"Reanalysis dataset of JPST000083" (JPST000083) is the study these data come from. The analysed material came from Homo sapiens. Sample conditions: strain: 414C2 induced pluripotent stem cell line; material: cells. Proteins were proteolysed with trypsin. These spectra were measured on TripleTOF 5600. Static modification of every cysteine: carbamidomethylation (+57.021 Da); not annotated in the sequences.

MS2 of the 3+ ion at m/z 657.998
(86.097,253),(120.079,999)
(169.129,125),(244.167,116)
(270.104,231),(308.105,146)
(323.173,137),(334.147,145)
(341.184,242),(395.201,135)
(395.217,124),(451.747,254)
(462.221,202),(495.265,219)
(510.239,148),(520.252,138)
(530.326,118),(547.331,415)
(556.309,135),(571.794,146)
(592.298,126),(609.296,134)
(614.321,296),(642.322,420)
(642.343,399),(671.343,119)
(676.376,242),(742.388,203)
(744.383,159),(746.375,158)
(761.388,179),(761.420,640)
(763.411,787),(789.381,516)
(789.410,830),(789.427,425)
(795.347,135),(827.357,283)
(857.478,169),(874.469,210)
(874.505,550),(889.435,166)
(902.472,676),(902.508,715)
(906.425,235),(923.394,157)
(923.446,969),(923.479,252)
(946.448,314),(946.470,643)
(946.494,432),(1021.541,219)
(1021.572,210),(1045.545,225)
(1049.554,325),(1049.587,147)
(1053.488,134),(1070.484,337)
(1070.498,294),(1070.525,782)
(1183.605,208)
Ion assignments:
immonium L/I	86.097
immonium F	120.079
y2	244.167
FC internal	308.105
b7 2+	395.201
b8 2+	451.747
y7 2+	462.221
b5	495.265
SEFR internal	520.252
y4	547.331
y9 2+	592.298
b6	642.343
y5	676.376
y6-NH3	746.375
y6	763.411
b7	789.410
b8	902.472
y7-NH3	906.425
y7	923.446
b9	1049.554
y8-NH3	1053.488
y8	1070.498
y9	1183.605
Peptide call: RPPSGFFLFCSEFRPK
P(correct): 99%
Competing matches: none
PTMs: only the fixed ones | Backbone bonds with an ion: 9 of 15 | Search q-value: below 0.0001 | From protein: High mobility group protein B3 (HMGB3, O15347) | Observed mass: 1970.972 Da | Order not fixed by the main ion series: R1-G5, F13-R14, P15-K16